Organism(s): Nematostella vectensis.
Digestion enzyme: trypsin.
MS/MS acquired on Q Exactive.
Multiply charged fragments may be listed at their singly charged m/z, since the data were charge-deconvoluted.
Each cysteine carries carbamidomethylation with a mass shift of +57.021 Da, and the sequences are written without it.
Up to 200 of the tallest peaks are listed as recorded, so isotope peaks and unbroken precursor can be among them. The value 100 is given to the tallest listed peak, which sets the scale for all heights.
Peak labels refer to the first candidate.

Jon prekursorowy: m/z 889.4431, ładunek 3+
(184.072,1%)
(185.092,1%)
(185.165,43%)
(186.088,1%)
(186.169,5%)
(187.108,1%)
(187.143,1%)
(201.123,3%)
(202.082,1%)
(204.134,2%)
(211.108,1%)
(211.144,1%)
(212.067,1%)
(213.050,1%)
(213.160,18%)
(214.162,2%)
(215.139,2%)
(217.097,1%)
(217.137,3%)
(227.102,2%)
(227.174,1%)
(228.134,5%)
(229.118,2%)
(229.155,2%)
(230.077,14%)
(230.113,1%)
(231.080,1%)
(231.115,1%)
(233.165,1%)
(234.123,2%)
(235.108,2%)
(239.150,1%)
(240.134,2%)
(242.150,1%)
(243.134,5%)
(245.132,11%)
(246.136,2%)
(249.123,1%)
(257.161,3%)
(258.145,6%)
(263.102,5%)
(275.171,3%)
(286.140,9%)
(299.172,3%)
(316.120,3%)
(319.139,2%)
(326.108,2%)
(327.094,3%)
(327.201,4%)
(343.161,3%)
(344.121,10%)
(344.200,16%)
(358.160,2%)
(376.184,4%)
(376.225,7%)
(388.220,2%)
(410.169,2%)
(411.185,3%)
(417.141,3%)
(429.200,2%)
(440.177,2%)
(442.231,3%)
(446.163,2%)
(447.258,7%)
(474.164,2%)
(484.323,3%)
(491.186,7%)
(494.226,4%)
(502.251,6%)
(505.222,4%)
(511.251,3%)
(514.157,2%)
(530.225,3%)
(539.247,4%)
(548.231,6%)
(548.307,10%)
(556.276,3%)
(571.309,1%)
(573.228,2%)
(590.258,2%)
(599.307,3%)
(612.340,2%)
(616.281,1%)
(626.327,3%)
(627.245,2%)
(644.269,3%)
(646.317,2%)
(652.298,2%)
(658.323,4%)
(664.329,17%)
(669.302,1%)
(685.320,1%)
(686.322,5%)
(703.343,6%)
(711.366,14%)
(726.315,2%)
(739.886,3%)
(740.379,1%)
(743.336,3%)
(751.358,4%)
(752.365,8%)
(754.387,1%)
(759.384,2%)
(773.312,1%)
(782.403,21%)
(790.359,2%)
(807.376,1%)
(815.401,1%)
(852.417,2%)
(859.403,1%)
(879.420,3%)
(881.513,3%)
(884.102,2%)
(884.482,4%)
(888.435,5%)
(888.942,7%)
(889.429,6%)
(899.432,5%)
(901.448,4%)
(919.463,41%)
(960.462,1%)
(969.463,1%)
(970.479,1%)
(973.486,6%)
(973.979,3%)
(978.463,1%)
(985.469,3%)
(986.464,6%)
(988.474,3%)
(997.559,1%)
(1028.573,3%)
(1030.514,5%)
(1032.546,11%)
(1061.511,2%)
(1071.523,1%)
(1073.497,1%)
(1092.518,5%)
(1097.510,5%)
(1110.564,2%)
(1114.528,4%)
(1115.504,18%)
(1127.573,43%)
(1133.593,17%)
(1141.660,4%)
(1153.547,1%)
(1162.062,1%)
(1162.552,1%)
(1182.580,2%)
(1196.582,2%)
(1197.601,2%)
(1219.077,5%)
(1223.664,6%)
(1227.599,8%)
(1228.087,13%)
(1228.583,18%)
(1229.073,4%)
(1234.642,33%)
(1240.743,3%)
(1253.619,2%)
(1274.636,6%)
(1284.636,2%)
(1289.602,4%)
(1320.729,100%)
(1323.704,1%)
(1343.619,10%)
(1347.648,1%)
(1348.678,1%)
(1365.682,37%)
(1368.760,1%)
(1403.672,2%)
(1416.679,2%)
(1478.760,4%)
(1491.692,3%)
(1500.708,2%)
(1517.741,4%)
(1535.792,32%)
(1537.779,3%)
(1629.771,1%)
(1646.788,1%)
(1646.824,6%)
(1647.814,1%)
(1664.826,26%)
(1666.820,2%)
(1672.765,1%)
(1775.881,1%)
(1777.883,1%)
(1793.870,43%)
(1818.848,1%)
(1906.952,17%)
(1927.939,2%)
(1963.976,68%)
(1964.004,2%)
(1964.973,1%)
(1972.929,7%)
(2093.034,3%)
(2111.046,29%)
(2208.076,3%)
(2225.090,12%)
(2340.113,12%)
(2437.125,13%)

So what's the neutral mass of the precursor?
2665.307 Da, found by subtracting 1.00728 from the m/z and multiplying the difference by 3.

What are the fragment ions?
y2 +QK	275.171
y4 +AT	447.258
y5 +T	548.307
y6 +Y	711.366
y7 +A	782.403
y8 +H	919.463
y9 +I	1032.546
y10 +T	1133.593
y11 +T	1234.642
y12 +M	1365.682
y13 +L	1478.760
y13++	739.886
y14 +G	1535.792
y15 +E	1664.826
y16 +E	1793.870
y17 +L	1906.952
y18 +G	1963.976
y19 +F	2111.046
y20 +N	2225.090
y21 +D	2340.113
b2 +VI	213.160
b3 +N	327.201
b4 +D	442.231
b5 +N	556.276
b6 +F	703.343
b22++	1196.582
y2-H2O	257.161
y2-NH3	258.145
y8-H2O	901.448
y15-H2O	1646.824
y18-H2O++	973.486
y19-H2O	2093.034
y20-NH3	2208.076
y22-NH3	2437.125
y22-NH3++	1219.077
b5-NH3	539.247
b7-NH3	743.336
b9-NH3	985.469
a2	185.165
internal TI-CO	187.143
internal ND-CO	202.082
internal TI	215.139
internal LM-CO	217.137
internal IN	228.134
internal ND	230.077
internal TQ	230.113
internal AY	235.108
internal LE	243.134
internal LM	245.132
internal NFG	319.139
internal IND	343.161
internal NDN	344.121
internal GLEE	429.200
internal NDNF	491.186
a2 M+1	186.169
b2 M+1	214.162
internal ND M+1	231.080
internal LM M+1	246.136
y15-H2O M+1	1647.814
y18 M+1	1964.973

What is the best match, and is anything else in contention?
VINDNFGLEEGLMTTIHAYTATQK
Est. probability: 0.99